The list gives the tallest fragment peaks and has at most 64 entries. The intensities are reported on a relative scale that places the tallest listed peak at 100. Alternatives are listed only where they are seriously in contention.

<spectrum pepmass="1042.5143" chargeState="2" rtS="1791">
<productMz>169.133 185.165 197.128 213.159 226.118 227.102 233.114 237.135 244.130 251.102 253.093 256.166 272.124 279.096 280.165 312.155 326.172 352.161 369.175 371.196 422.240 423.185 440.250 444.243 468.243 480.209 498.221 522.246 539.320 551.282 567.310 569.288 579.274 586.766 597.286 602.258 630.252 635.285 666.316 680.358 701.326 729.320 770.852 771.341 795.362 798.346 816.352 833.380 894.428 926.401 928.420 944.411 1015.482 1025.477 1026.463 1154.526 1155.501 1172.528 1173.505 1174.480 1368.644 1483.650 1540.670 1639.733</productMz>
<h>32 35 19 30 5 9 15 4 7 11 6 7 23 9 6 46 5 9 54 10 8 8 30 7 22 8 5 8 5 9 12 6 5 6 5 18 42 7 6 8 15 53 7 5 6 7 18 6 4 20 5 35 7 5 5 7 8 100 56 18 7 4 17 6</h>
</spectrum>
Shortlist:
  DYVDHVSQVEPVDGVVLVD (prob. 0.99)
Chemical formula: C92H142N22O33; Mass error: +1.5 ppm; Explained intensity: 76%; Bonds covered: 13 of 18; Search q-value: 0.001; Protein match: S-arrestin (Sag, P20443); Residues: 31-49; Precursor neutral mass: 2083.014 Da; Order not shown by the fragments: D1-Y2, V3-H5, V16-L17, V18-D19
What each peak is: b10 = 1172.528; internal PVDG = 369.175; b6 = 729.320; internal PVD = 312.155; b5 = 630.252; internal VL-CO = 185.165; b8 = 944.411; internal PV-CO = 169.133; internal VL = 213.159; internal VDG = 272.124; internal PVDGV = 468.243; b8-H2O = 926.401; internal PV = 197.128; b7 = 816.352; a5 = 602.258; b14 = 1540.670; a6 = 701.326; y2 = 233.114; internal PVDGVV = 567.310; a2 = 251.102; internal VDGV = 371.196; internal VDH = 352.161; internal EP = 227.102; b2 = 279.096; b10-NH3 = 1155.501; b9++ = 522.246; internal GVV = 256.166; b11++ = 635.285; b7-H2O = 798.346; b10-H2O = 1154.526; b12 = 1368.644; b14++ = 770.852; b15 = 1639.733; internal DH = 253.093; b10++ = 586.766; b9-NH3 = 1026.463; internal VEP = 326.172; b9-H2O = 1025.477; b13 = 1483.650; internal HV = 237.135

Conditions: The sample was prepared from Mus musculus. Sample conditions: strain: C57BL/6J; material: retina; extract: global proteome (no glycan enrichment). enzyme=trypsin. Spectra from LTQ Orbitrap Velos, fragmentation method HCD.